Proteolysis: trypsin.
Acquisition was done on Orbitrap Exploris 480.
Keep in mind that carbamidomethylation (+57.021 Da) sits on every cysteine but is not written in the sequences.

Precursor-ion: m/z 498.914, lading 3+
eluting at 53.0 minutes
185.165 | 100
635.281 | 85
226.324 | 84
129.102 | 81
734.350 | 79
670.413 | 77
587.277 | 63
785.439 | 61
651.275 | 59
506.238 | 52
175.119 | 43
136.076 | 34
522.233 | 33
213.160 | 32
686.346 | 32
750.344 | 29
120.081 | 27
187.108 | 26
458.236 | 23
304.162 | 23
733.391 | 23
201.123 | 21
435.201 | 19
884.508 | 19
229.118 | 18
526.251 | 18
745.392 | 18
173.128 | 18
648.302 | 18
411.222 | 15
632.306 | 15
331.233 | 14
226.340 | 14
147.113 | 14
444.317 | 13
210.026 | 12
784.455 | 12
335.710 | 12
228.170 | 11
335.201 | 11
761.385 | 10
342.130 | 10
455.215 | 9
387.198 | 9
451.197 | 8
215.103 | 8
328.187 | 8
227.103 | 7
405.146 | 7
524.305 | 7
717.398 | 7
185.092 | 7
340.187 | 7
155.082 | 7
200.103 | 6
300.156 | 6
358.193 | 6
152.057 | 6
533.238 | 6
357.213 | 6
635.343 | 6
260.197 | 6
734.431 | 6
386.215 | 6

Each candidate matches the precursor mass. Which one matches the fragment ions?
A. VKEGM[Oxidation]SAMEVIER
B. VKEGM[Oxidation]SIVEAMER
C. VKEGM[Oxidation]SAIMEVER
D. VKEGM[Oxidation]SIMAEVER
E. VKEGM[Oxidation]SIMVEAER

Choice B, VKEGM[Oxidation]SIVEAMER.

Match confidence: fairly high
Other possibilities: VKEGMSIVEAM[Oxidation]ER (very low)
Assignments for the first candidate: 175.119 = y1; 228.170 = b2; 300.156 = VEA internal; 304.162 = y2; 340.187 = b3-NH3; 357.213 = b3; 435.201 = y3; 506.238 = y4; 635.281 = y5; 648.302 = b6; 733.391 = a7; 734.350 = y6; 761.385 = b7
Probably co-isolated: IVDPEIALK, 2+, precursor 499.30. Ions: 147.113 = y1; 213.160 = b2; 260.197 = y2; 328.187 = b3; 331.233 = y3; 444.317 = y4; 670.413 = y6; 785.439 = y7; 884.508 = y8